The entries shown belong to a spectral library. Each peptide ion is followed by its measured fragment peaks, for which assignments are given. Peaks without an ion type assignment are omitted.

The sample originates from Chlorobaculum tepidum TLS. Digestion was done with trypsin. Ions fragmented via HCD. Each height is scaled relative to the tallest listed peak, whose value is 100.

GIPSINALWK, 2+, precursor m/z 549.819
183.113: 5 internal SI-H2O; 185.092: 22 internal PS; 201.123: 6 internal SI; 299.171: 11 internal INA; 333.192: 18 y2; 446.276: 8 y3;
464.766: 100 y8^2; 483.256: 12 internal PSINA; 517.312: 9 y4; 596.338: 11 internal PSINAL; 631.354: 13 y5; 744.440: 35 y6;
831.472: 81 y7; 928.523: 41 y8
Est. probability: 99%

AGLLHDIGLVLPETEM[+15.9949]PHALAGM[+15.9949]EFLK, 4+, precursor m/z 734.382
199.107: 20 internal PE-CO; 227.102: 28 internal PE; 235.119: 12 internal PH; 242.186: 5 y2-H2O; 260.197: 11 y2; 328.150: 11 internal PET;
407.264: 8 y3; 457.193: 13 internal PETE; 604.227: 11 internal PETEM[+15.9949]; 607.319: 29 b6; 611.623: 25 y16^3; 676.369: 8 y6-CH4SO;
720.403: 25 b7; 747.402: 8 y7-CH4SO; 771.883: 15 y14-CH4SO^2; 777.425: 54 b8; 803.885: 13 y14^2; 804.391: 18 y14^2 M+1;
811.401: 15 y7; 836.403: 11 y15-CH4SO^2; 860.488: 9 y8-CH4SO; 862.511: 17 a9; 868.410: 13 y15^2; 884.931: 47 y16-CH4SO^2;
890.508: 100 b9; 916.930: 46 y16^2; 924.484: 16 y8; 931.520: 16 y9-CH4SO; 961.585: 14 a10; 989.577: 98 b10;
995.523: 13 y9; 1102.664: 19 b11; 1165.638: 22 y11-CH4SO; 1229.632: 23 y11; 1230.635: 24 y11 M+1
Est. probability: 99%

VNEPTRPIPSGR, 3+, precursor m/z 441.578
185.092: 2 internal PS; 186.124: 5 a2; 197.092: 9 b2-NH3; 199.107: 2 internal PT; 208.616: 3 y4^2; 214.119: 20 b2;
216.098: 6 internal NE-CO; 226.082: 5 internal NE-H2O; 244.093: 6 internal NE; 302.146: 2 y3-NH3; 319.173: 5 y3; 326.136: 3 b3-NH3;
343.160: 3 b3; 355.208: 5 internal PTR; 391.735: 3 y7^2; 399.199: 7 y4-NH3; 416.225: 39 y4; 481.781: 7 y9-H2O^2;
482.273: 12 y9-NH3^2; 490.786: 100 y9^2; 546.302: 11 b10^2; 555.307: 28 y10^2; 565.346: 5 internal PTRPI; 603.320: 4 y11-H2O^2;
603.816: 22 y11-NH3^2; 612.329: 75 y11^2; 626.362: 35 y6; 680.337: 3 b6-NH3; 765.437: 3 y7-NH3; 866.482: 4 y8-NH3;
963.539: 6 y9-NH3
Est. probability: 99%